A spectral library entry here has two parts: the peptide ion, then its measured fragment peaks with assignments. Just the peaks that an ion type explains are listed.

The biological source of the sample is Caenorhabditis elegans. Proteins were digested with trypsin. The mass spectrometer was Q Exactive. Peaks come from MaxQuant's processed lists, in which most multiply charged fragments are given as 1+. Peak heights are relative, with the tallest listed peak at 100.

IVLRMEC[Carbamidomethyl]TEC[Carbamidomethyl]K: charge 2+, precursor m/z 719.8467
1. (147.113 6) <y1>
2. (185.165 8) <a2>
3. (213.160 2) <b2>
4. (307.143 17) <y2>
5. (418.177 2) <y3-H2O>
6. (482.345 1) <b4>
7. (697.262 1) <y5>
8. (711.335 3) <parent-NH3++>
9. (742.419 3) <b6>
10. (1003.506 1) <b8>
11. (1104.551 5) <a9>
12. (1132.538 14) <b9>
13. (1292.574 1) <b10>
14. (1438.677 100) <parent>
Estimated probability: 99%